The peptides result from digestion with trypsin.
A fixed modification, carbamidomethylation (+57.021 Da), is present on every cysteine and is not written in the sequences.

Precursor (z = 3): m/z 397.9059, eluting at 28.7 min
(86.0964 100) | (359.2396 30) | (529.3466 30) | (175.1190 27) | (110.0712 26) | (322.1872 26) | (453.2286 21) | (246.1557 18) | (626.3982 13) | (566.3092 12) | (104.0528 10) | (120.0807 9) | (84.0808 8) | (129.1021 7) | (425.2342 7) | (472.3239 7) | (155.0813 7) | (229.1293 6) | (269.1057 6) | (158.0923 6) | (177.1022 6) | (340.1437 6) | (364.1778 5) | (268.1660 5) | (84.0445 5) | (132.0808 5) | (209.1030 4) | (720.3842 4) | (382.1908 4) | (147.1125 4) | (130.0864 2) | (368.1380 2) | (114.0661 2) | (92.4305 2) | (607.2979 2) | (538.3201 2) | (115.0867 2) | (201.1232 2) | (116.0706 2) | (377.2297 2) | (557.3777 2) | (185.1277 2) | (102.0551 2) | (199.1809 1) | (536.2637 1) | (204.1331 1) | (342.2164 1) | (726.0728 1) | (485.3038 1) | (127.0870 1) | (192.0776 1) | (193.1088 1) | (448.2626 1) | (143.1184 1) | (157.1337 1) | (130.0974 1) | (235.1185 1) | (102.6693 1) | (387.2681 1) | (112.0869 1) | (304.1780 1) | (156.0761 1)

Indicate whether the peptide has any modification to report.
The answer is no.

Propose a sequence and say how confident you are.
1. IAHMIPGLIAR [0.99]

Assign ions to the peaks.
86.10 [imm(L/I)], 104.05 [imm(M)], 110.07 [imm(H)], 112.09 [imm(R-NH3)], 127.09 [int(PG-CO)], 155.08 [int(PG)], 157.13 [a(2)], 158.09 [y(1)-NH3], 175.12 [y(1)], 185.13 [b(2)], 209.10 [int(AH)], 229.13 [y(2)-NH3], 246.16 [y(2)], 268.17 [int(IPG)], 269.11 [int(HM)], 304.18 [b(3)-H2O], 322.19 [b(3)], 340.14 [int(AHM)], 342.22 [y(3)-NH3], 359.24 [y(3)], 382.19 [int(HMI)], 425.23 [a(4)], 453.23 [b(4)], 472.32 [y(4)], 529.35 [y(5)], 538.32 [a(5)], 566.31 [b(5)], 626.40 [y(6)], 720.38 [b(7)]

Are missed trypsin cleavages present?
Missed sites: 0.

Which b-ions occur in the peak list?
b2, b3, b4, b5 and b7.

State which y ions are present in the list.
y1, y2, y3, y4, y5 and y6.

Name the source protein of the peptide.
GDP-L-fucose synthase (wbcJ, A0A238GTE1, Helicobacter pylori), residues 177 to 187 (not unique: other genes encoding it, 2).